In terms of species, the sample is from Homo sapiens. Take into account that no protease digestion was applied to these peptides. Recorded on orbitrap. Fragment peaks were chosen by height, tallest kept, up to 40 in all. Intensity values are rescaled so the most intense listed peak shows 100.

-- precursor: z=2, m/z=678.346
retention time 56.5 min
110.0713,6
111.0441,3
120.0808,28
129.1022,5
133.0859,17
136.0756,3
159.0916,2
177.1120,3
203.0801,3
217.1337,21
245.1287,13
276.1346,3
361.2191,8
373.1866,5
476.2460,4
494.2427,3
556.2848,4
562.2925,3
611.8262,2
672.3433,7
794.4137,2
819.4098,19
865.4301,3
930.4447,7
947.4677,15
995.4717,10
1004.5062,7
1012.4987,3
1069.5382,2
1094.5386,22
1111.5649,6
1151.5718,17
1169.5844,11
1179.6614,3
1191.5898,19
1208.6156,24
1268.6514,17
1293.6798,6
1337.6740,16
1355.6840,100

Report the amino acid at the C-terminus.
Serine (S)

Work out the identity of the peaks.
y3 361.2191 | y4 476.2460 | y9 1111.5649 | y9++ 556.2848 | y10 1208.6156 | b2 245.1287 | b8 995.4717 | b9 1151.5718 | y6-NH3 672.3433 | y7-NH3 819.4098 | y8-NH3 947.4677 | y9-NH3 1094.5386 | y10-NH3 1191.5898 | a2 217.1337 | p 1355.6840 | int. FQ 276.1346 | int. PFQ 373.1866 | immonium F 120.0808

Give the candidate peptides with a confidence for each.
  FPFQFGRDRVS | 99%

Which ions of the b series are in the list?
b2, b8 and b9.